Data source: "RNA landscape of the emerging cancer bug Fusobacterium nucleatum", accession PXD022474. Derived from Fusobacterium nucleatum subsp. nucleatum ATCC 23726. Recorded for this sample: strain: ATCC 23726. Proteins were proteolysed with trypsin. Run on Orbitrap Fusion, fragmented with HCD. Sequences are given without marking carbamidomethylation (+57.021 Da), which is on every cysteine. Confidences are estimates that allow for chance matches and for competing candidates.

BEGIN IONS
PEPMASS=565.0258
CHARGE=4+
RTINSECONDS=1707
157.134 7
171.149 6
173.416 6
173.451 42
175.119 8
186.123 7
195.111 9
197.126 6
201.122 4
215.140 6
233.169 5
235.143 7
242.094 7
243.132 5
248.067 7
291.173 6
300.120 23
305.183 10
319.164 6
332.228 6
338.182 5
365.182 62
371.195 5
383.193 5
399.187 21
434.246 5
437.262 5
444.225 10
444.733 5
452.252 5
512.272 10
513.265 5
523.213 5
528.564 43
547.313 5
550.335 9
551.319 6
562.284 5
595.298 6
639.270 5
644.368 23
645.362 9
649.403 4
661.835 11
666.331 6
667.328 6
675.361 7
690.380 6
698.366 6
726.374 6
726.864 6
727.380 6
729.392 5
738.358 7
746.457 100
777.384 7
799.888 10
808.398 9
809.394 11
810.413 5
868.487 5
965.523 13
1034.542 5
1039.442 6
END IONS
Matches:
- (+26)-SGEVLM(ox)FENTRFEDLDGKK | toss-up, 40%
Measured neutral mass: 2256.074 Da
Fragment matches: 300.12 = b3+; 332.23 = y3+; 338.18 = y6++; 399.19 = b4+; 512.27 = b5+; 661.84 = y11++; 675.36 = y6+; 726.37 = y12++; 799.89 = y13++